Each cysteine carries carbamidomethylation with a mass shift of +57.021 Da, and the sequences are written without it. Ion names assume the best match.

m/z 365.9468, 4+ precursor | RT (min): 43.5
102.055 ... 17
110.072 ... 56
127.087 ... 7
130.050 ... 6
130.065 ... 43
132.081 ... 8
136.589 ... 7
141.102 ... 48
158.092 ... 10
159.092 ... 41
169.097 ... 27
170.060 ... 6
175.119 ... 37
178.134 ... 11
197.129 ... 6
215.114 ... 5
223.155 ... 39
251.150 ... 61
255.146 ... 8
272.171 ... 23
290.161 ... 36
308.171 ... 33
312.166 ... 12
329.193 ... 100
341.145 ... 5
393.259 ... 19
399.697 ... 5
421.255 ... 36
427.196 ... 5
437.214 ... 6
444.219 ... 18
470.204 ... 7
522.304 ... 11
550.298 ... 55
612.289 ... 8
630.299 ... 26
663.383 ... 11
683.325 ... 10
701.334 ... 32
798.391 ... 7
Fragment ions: 175.119: y(1); 272.171: y(2); 136.589: y(2)++; 329.193: y(3); 444.219: y(4); 630.299: y(5); 701.334: y(6); 798.391: y(7); 399.697: y(7)++; 251.150: b(2); 308.171: b(3); 421.255: b(4); 550.298: b(5); 663.383: b(6); 158.092: y(1)-NH3; 255.146: y(2)-NH3; 312.166: y(3)-NH3; 427.196: y(4)-NH3; 612.289: y(5)-H2O; 683.325: y(6)-H2O; 290.161: b(3)-H2O; 223.155: a(2); 393.259: a(4); 522.304: a(5); 141.102: int. PA-CO; 169.097: int. PA; 470.204: int. PAWD; 102.055: Imm-E; 110.072: Imm-H; 159.092: Imm-W
Best candidate: HLGLEIPAWDGPR
Certainty: 99%
Not ruled out: none in contention
Modifications: none; Chemical formula: C67H101N19O18; Calculated mass: 1459.7572 Da; Error: +0.6 ppm; Bond coverage: 11 of 12; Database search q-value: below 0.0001; Measured neutral mass: 1459.758 Da

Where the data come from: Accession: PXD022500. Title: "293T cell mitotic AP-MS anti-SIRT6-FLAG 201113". Source organism: Homo sapiens. Conditions of this sample: strain: HEK293T; material: cells; treatment: paclitaxel (mitotic arrest); time: mitosis; medium: DMEM with 10% fetal bovine serum; extract: anti-FLAG immunoprecipitation, in-gel digest. Peptides were generated by digestion with trypsin. Acquisition: HCD on Q Exactive HF.